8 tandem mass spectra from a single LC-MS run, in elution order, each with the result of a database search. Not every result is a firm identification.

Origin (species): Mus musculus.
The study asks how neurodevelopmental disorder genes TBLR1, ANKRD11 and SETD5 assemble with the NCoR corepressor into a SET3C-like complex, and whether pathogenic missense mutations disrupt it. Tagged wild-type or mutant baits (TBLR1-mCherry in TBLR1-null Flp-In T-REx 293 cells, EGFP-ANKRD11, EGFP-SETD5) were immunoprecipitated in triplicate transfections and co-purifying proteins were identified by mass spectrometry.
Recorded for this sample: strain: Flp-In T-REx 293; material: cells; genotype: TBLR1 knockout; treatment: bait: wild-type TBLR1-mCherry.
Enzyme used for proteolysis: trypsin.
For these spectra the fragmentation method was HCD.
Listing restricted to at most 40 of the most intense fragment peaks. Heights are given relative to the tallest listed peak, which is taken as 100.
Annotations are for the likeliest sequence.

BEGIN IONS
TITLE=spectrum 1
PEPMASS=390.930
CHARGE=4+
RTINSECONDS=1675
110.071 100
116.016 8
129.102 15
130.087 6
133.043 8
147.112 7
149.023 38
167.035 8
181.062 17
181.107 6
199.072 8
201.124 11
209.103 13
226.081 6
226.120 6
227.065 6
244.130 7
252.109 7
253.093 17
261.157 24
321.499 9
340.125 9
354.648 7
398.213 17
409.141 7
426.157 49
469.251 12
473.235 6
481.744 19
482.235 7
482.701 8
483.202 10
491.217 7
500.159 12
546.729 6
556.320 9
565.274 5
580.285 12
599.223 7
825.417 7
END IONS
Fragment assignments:
147.112: y1
261.157: y2
398.213: y3
469.251: y4
825.417: y7
481.744: y8^2+
321.499: y8^3+
226.081: b2
340.125: b3
500.159: b4
599.223: b5
426.157: b7^2+
482.701: b8^2+
546.729: b9^2+
129.102: y1-H2O
130.087: y1-NH3
244.130: y2-NH3
580.285: y5-NH3
473.235: y8-NH3^2+
181.107: int AH-CO
209.103: int AH
252.109: int HN
253.093: int HD
110.071: imm H
133.043: imm C(cam)
Proposed sequence: QD[Dehydrated]NC[Carbamidomethyl]VHDLQAHNK [0.70]; else another sequence or form [0.30]
Measured neutral mass: 1559.691 Da

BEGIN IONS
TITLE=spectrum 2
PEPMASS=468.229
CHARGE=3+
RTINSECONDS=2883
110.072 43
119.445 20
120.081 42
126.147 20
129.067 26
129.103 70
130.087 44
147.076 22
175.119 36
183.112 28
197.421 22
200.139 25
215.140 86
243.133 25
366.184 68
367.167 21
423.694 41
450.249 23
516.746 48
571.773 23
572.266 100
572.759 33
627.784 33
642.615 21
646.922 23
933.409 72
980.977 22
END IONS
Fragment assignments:
175.119: y1
450.249: y3
366.184: y5^2+
423.694: y6^2+
933.409: y7
516.746: y8^2+
243.133: b2
571.773: y9-H2O^2+
572.266: y9-NH3^2+
215.140: a2
110.072: imm H
120.081: imm F
Proposed sequence: LEQVSDSH[Carbamidomethyl]FQR [0.65]; else LEQVSD[Carbamidomethyl]SHFQR [0.05]; else another sequence or form [0.30]
Too few site-determining ions to place the modification firmly.
Measured neutral mass: 1401.665 Da

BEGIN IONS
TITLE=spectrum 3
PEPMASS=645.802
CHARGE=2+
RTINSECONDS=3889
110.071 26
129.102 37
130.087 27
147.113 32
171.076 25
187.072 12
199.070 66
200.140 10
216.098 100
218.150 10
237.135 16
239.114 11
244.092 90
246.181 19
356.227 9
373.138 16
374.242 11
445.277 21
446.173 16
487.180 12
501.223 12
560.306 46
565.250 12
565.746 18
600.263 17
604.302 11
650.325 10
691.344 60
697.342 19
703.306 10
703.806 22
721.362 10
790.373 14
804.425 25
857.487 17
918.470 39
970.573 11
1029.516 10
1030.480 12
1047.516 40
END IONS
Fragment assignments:
147.113: y1
246.181: y2
374.242: y3
445.277: y4
560.306: y5
691.344: y6
804.425: y7
918.470: y8
1047.516: y9
244.092: b2
373.138: b3
487.180: b4
600.263: b5
129.102: y1-H2O
130.087: y1-NH3
356.227: y3-H2O
1029.516: y9-H2O
1030.480: y9-NH3
216.098: a2
187.072: int DA
446.173: int MDAQ
Proposed sequence: [Carbamidomethyl]-GEENLMDAQVK [0.65]; else GE[Carbamidomethyl]ENLMDAQVK [0.05]; else another sequence or form [0.30]
Too few site-determining ions to place the modification firmly.
Measured neutral mass: 1289.589 Da

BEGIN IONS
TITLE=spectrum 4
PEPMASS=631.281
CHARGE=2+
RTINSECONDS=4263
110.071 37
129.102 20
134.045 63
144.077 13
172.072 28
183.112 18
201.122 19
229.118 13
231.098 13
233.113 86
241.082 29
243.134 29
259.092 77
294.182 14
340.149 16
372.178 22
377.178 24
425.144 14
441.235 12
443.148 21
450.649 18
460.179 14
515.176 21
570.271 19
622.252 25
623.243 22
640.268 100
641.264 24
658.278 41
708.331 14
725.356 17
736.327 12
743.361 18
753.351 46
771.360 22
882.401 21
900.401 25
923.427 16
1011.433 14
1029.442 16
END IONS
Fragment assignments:
134.045: y1
233.113: y2
172.072: b2
460.179: b6
658.278: b8
771.360: b9
900.401: b10
1029.442: b11
640.268: b8-H2O
753.351: b9-H2O
882.401: b10-H2O
1011.433: b11-H2O
144.077: a2
201.122: int EV-CO
229.118: int EV
231.098: int EE-CO
241.082: int EE-H2O
243.134: int IE
259.092: int EE
372.178: int IEE
441.235: int PTIE
Proposed sequence: [Carbamyl]-GASGSGPTIEEVD [0.75]; else another sequence or form [0.25]
Measured neutral mass: 1260.547 Da

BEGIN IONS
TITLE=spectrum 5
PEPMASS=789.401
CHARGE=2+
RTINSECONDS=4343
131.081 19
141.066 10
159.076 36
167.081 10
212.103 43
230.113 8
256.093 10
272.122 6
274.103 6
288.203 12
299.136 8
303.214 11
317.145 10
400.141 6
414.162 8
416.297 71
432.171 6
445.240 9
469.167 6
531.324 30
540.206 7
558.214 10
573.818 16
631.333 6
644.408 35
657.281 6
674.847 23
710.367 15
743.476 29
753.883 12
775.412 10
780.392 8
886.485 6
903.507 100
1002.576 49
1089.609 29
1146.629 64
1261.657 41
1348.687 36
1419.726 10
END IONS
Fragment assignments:
303.214: y2
416.297: y3
531.324: y4
644.408: y5
743.476: y6
903.507: y7
1002.576: y8
1089.609: y9
1146.629: y10
573.818: y10^2+
1261.657: y11
631.333: y11^2+
1348.687: y12
674.847: y12^2+
1419.726: y13
710.367: y13^2+
753.883: y14^2+
159.076: b2
230.113: b3
317.145: b4
432.171: b5
886.485: y7-NH3
141.066: b2-H2O
212.103: b3-H2O
299.136: b4-H2O
414.162: b5-H2O
558.214: b7-H2O
657.281: b8-H2O
131.081: a2
780.392: precursor-H2O^2+
256.093: int ASD-H2O
274.103: int ASD
Proposed sequence: ASASDGSVC[Carbamidomethyl]VLDLRK [0.99]
Mods: carbamidomethylation on C9
Chemical formula: C64H112N20O24S
Explained intensity: 92%
Bonds covered: 13 of 14
Measured neutral mass: 1576.787 Da
Cleavage: one end was not made by the enzyme

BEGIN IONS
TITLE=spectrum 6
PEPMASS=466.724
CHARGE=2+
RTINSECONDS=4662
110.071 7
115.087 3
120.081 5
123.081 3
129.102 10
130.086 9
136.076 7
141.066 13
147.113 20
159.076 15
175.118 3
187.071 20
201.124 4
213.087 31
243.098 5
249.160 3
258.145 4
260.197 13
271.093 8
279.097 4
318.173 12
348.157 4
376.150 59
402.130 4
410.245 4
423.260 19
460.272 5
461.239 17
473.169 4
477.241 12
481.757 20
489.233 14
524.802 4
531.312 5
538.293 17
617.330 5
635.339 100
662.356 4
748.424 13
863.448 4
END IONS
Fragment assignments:
147.113: y1
460.272: y4
531.312: y5
662.356: y6
271.093: b2
402.130: b3
473.169: b4
129.102: y1-H2O
130.086: y1-NH3
258.145: y2-H2O
243.098: a2
Proposed sequence: [Delta:H(2)C(2)]-EDMAALEK [0.40]; else another sequence or form [0.60]
Measured neutral mass: 931.433 Da

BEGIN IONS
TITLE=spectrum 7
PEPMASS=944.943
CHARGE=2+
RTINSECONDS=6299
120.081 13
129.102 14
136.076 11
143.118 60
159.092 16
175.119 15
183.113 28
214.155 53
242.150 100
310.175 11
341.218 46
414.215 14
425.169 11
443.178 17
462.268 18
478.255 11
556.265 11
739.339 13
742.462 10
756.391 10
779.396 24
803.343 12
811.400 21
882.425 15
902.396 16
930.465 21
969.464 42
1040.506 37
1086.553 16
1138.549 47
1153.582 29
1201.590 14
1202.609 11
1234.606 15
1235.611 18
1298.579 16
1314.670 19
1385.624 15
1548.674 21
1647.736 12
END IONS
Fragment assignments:
478.255: y4
779.396: y7
1138.549: y10
1385.624: y12
1548.674: y13
1647.736: y14
242.150: b2
341.218: b3
1298.579: b11
129.102: y1-H2O
143.118: a1
214.155: a2
120.081: imm F
136.076: imm Y
Proposed sequence: [Carbamidomethyl]-IAVYSC[Carbamidomethyl]PFDGMITETK [0.35]; else another sequence or form [0.65]
Measured neutral mass: 1887.871 Da

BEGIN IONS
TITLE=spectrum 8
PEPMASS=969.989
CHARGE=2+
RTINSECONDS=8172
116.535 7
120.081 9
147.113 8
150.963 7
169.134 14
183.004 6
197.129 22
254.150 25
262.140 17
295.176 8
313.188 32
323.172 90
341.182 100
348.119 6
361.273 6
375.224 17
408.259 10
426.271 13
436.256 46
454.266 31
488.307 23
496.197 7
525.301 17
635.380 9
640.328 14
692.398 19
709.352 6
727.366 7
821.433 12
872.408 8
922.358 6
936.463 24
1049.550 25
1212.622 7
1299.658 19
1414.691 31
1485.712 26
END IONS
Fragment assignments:
147.113: y1
262.140: y2
375.224: y3
488.307: y4
635.380: y5
692.398: y6
821.433: y7
936.463: y8
1049.550: y9
1212.622: y10
1299.658: y11
1414.691: y12
1485.712: y13
197.129: b2
254.150: b3
341.182: b4
454.266: b5
525.301: b6
640.328: b7
727.366: b8
323.172: b4-H2O
436.256: b5-H2O
709.352: b8-H2O
872.408: b9-H2O
169.134: a2
313.188: a4
426.271: a5
120.081: imm F
Proposed sequence: [Delta:H(2)C(2)]-LGGSLADSYLDEGFLLDK [0.90]
Mods: an acetaldehyde adduct on the N-terminus
Explained intensity: 91%
Bonds covered: 16 of 17
Measured neutral mass: 1937.963 Da